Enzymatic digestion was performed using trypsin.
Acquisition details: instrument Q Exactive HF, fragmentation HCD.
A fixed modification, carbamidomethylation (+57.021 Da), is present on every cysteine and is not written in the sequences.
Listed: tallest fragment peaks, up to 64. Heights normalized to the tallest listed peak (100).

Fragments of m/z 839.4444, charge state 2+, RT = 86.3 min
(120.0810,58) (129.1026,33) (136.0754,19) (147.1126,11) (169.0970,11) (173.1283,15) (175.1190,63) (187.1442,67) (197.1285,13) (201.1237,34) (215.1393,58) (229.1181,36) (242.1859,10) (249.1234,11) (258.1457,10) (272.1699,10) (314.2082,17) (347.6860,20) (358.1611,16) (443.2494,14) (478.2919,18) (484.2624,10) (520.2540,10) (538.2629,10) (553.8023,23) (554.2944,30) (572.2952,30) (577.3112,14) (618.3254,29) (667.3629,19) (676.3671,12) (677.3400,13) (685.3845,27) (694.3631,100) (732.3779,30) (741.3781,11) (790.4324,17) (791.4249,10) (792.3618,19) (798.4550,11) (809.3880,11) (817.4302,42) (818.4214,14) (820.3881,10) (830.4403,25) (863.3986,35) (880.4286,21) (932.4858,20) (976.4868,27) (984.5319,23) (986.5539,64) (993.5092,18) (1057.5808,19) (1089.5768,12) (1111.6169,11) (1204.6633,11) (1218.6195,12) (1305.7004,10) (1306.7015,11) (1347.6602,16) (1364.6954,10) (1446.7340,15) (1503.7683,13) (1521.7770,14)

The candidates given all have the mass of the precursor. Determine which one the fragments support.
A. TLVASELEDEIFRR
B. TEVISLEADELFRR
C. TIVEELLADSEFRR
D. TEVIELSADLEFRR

Pick C, TIVEELLADSEFRR.

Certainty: almost certain
Identified fragments:
immonium F: 120.0810
y1: 175.1190
a2: 187.1442
b2-18: 197.1285
int(VE-28): 201.1237
b2: 215.1393
int(VE): 229.1181
b3: 314.2082
int(VEE): 358.1611
b4: 443.2494
y3: 478.2919
int(SEFR): 520.2540
y9^2: 553.8023
b5: 572.2952
y10^2: 618.3254
b6-18: 667.3629
y5-17: 677.3400
b6: 685.3845
y5: 694.3631
y12^2: 732.3779
y6-17: 792.3618
b7: 798.4550
y6: 809.3880
parent-18^2: 830.4403
y7-17: 863.3986
y7: 880.4286
y8-17: 976.4868
b9: 984.5319
y8: 993.5092
y9-17: 1089.5768
y10-17: 1218.6195
b12: 1347.6602
y11: 1364.6954
y12-17: 1446.7340
b13: 1503.7683